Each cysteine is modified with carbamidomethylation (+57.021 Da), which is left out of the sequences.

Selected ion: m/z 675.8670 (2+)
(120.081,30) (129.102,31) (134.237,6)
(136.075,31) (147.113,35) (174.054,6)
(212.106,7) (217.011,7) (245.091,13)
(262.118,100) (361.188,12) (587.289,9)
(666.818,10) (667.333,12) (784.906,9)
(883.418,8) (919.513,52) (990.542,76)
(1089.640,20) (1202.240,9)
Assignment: FNVATTKEEAIK (0.90)
Precursor mass error: +0.3 ppm
Intensity explained: 72%
Bonds covered: 4 of 11
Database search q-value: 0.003
Order not fixed by the main ion series: F1-N2, T5-I11
Peak identities:
262.118	b2
990.542	y9
919.513	y8
147.113	y1
129.102	y1-H2O
120.081	imm(F)
245.091	b2-NH3
361.188	b3

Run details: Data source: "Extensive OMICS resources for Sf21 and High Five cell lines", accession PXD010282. Species listed for the study: Spodoptera frugiperda and Trichoplusia ni. The sample: strain: High Five; material: cells; extract: tryptic peptides, high pH reversed-phase prefractionated; method: MaxQuant Andromeda peak list, HCD FTMS. The digestion used trypsin. Charge deconvolution was applied to those fragments whose charge was readable.